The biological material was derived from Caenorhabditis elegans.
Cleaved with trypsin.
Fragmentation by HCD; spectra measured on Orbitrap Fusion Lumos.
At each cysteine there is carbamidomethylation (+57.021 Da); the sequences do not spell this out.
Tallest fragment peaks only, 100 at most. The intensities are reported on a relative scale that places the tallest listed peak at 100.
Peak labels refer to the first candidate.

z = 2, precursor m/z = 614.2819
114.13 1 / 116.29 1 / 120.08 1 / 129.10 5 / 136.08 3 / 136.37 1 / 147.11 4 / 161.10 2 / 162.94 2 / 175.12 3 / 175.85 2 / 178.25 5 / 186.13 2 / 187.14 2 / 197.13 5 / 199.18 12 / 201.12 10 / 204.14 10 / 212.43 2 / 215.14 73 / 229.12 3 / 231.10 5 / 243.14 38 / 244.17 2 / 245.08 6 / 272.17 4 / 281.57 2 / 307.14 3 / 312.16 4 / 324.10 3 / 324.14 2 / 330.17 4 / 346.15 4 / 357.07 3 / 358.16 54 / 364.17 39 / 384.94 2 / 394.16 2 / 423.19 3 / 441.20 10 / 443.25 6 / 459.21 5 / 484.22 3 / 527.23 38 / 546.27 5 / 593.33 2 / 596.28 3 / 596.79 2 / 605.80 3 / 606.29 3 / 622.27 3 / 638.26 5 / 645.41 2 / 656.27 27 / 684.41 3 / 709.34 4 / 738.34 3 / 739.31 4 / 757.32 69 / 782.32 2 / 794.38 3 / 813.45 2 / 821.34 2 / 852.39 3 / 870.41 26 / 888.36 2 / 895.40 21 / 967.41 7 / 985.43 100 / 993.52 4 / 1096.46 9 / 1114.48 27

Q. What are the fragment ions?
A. y1 +K (147.11), y2 +G (204.14), y3 +C (364.17), y4 +Y (527.23), y5 +E (656.27), y6 +T (757.32), y7 +L (870.41), y8 +D (985.43), y9 +E (1114.48), b2 +LE (243.14), b3 +D (358.16), y1-18 (129.10), y2-18 (186.13), y3-18 (346.15), y5-18 (638.26), y6-18 (739.31), y7-18 (852.39), y8-18(2+) (484.22), y9-18 (1096.46), a2 (215.14), a3 (330.17), internal-DL-28 (201.12), internal-DL (229.12), internal-TE (231.10), internal-ED (245.08), internal-YC (324.10), internal-TEY (394.16), internal-EDLT (459.21), immonium Y (136.08)

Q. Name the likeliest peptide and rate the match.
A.
* LEDLTEYCGK (0.99)

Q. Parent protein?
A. DUF19 domain-containing protein (CELE_D1086.6, O17729), residues 259 to 268.

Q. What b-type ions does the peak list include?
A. b2 and b3.

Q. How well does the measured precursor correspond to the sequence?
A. The theoretical value, m/z 614.2817, yields a relative error of +0.3 ppm.

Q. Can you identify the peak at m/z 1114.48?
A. That's y9 at m/z 1114.48, in other words the last 9 residues (EDLTEYCGK), charge 1+.